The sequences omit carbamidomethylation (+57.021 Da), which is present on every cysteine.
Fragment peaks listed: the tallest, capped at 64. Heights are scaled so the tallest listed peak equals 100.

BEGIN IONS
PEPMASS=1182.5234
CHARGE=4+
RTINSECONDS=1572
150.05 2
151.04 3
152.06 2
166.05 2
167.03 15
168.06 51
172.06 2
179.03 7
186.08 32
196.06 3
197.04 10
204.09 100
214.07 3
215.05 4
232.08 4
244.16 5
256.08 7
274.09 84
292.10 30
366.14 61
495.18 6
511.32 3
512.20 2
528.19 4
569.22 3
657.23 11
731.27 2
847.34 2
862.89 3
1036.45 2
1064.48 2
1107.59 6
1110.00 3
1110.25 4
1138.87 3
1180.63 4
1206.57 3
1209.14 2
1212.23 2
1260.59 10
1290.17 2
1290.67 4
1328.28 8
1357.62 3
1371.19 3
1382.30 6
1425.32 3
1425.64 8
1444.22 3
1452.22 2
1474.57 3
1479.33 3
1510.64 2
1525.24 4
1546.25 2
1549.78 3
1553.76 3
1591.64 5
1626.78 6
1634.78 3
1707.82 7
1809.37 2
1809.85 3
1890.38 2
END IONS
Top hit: not identified
Observed mass: 4726.064 Da

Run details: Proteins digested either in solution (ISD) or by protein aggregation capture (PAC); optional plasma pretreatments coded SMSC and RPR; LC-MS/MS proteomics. Peptides were produced with trypsin as the protease. Fragmentation type: HCD.